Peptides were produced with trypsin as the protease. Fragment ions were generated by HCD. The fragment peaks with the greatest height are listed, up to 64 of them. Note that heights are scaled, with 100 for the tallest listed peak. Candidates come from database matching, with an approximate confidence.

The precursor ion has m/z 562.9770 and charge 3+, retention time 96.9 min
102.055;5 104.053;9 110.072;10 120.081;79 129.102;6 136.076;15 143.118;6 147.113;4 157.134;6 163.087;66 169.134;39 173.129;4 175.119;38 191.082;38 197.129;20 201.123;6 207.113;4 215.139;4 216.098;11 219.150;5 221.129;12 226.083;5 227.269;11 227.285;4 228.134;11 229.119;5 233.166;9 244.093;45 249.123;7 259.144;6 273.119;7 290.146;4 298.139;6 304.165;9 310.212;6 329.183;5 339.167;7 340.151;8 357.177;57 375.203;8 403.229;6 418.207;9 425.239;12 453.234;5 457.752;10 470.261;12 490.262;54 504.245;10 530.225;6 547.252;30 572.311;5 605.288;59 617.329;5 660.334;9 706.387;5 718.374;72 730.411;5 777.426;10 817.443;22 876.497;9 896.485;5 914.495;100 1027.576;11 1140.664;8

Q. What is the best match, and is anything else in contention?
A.
  [Carbamyl]-FINELLPVIDSLDR [very likely, 90%]

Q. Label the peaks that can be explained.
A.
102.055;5[immonium E] 104.053;9[unknown] 110.072;10[unknown] 120.081;79[immonium F] 129.102;6[unknown] 136.076;15[unknown] 143.118;6[unknown] 147.113;4[unknown] 157.134;6[unknown] 163.087;66[a1] 169.134;39[internal PV-CO] 173.129;4[internal SL-CO] 175.119;38[y1] 191.082;38[b1] 197.129;20[internal PV] 201.123;6[internal SL] 207.113;4[unknown] 215.139;4[unknown] 216.098;11[internal NE-CO] 219.150;5[unknown] 221.129;12[unknown] 226.083;5[internal NE-H2O] 227.269;11[unknown] 227.285;4[unknown] 228.134;11[internal IN] 229.119;5[internal ID] 233.166;9[unknown] 244.093;45[internal NE] 249.123;7[unknown] 259.144;6[unknown] 273.119;7[y2-NH3] 290.146;4[y2] 298.139;6[unknown] 304.165;9[b2] 310.212;6[internal LPV] 329.183;5[unknown] 339.167;7[internal INE-H2O] 340.151;8[unknown] 357.177;57[internal INE] 375.203;8[unknown] 403.229;6[y3] 418.207;9[b3] 425.239;12[internal PVID] 453.234;5[unknown] 457.752;10[y8 2+] 470.261;12[internal INEL] 490.262;54[y4] 504.245;10[unknown] 530.225;6[b4-NH3] 547.252;30[b4] 572.311;5[unknown] 605.288;59[y5] 617.329;5[unknown] 660.334;9[b5] 706.387;5[unknown] 718.374;72[y6] 730.411;5[unknown] 777.426;10[unknown] 817.443;22[y7] 876.497;9[unknown] 896.485;5[y8-H2O] 914.495;100[y8] 1027.576;11[y9] 1140.664;8[y10]

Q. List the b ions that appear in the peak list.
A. b1, b2, b3, b4 and b5.

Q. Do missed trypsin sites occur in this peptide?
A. None were missed.